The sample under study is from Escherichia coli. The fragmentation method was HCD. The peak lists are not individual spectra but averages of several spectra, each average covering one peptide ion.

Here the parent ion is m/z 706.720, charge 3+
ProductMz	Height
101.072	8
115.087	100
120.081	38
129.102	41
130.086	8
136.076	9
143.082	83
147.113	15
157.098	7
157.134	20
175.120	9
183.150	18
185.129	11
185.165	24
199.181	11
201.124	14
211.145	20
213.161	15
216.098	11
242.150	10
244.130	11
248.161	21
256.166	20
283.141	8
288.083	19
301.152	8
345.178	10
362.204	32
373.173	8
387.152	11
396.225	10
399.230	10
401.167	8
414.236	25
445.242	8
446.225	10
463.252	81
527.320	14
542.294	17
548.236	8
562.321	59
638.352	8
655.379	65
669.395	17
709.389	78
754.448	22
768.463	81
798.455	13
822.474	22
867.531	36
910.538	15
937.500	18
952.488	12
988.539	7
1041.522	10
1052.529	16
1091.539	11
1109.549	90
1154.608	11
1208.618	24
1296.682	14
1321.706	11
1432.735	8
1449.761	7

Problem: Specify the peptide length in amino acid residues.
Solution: Its length is 19 residues.

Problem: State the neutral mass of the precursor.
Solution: Neutral mass: 2117.138 Da; formula: (m/z − 1.00728) × 3.

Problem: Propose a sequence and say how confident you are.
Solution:
* (carb)-VLGDKIQLVGDDLFVTNTK, 95%
* VLGDK(carb)IQLVGDDLFVTNTK, 5%
Too few site-determining ions to place the modification firmly.

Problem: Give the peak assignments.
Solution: Q immonium (101.072), a1 (115.087), F immonium (120.081), y1-H2O (129.102), y1-NH3 (130.086), b1 (143.082), y1 (147.113), internal VG (157.098), internal LV-CO (185.165), internal VT (201.124), internal LV (213.161), internal TN (216.098), internal IQ (242.150), internal DK (244.130), y2 (248.161), b2 (256.166), internal GDD (288.083), internal GDK (301.152), y3-NH3 (345.178), y3 (362.204), internal VGDD (387.152), b7(2+) (399.230), internal GDDL (401.167), internal LGDK (414.236), y4-H2O (445.242), y4-NH3 (446.225), y4 (463.252), y5 (562.321), b6 (669.395), y6 (709.389), y7 (822.474), b8 (910.538), y8 (937.500), y18(2+) (988.539), y9 (1052.529), y10-H2O (1091.539), y10 (1109.549), y11 (1208.618), b12 (1296.682), y12 (1321.706), y13-NH3 (1432.735), y13 (1449.761)

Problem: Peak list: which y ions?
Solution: y1, y2, y3, y4, y5, y6, y7, y8, y9, y10, y11, y12, y13 and y18.